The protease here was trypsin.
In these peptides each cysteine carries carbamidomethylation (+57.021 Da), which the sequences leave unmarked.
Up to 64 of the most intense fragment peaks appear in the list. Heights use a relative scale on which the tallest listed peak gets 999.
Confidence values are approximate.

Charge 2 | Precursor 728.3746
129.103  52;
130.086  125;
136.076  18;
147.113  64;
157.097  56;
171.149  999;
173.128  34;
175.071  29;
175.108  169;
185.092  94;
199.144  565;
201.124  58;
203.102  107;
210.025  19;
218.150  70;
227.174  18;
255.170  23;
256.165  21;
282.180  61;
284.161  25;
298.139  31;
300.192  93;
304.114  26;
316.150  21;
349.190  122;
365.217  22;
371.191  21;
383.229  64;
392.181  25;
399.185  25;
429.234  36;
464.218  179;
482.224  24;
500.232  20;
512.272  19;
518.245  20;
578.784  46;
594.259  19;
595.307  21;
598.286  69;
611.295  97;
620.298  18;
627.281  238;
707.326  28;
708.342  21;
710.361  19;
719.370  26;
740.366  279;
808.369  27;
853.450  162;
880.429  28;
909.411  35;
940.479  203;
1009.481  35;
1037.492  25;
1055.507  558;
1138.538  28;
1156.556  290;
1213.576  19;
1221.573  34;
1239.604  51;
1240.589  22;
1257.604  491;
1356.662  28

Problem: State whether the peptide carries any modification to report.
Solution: Yes - deamidation on N5.

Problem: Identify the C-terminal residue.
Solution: Lysine, i.e. K.

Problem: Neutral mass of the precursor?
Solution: It is 1454.735 Da, since (m/z − 1.00728) × 2 gives that value.

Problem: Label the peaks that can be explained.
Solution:
- 129.103: y1-H2O
- 130.086: y1-NH3
- 136.076: imm(Y)
- 147.113: y1
- 171.149: a2
- 175.108: TT-CO internal
- 185.092: TT-H2O internal
- 199.144: b2
- 201.124: y2-NH3
- 203.102: TT internal
- 218.150: y2
- 227.174: IL internal
- 282.180: b3-H2O
- 298.139: N(+0.98)SI-H2O internal
- 300.192: b3
- 304.114: TN(+0.98)S internal
- 316.150: N(+0.98)SI internal
- 349.190: y3
- 383.229: b4-H2O
- 392.181: LYD internal
- 429.234: N(+0.98)SIL internal
- 464.218: y4
- 578.784: y10^2+
- 620.298: y11-H2O^2+
- 627.281: y5
- 719.370: precursor-H2O^2+
- 740.366: y6
- 853.450: y7
- 940.479: y8
- 1037.492: y9-H2O
- 1055.507: y9
- 1138.538: y10-H2O
- 1156.556: y10
- 1221.573: b11-NH3
- 1239.604: y11-H2O
- 1257.604: y11
- 1356.662: y12

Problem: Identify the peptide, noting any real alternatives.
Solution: {"VVTTN(+0.98)SILYDMAK": 0.99}

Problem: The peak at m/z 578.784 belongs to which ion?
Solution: For m/z 578.784, the assignment is y10^2+: the last 10 residues (TNSILYDMAK), charge 2+.

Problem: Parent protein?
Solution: Manganese transport system membrane protein MntC (sitD, A0A380E3G6), residues 313 to 325 (other genes whose proteins hold it: 3).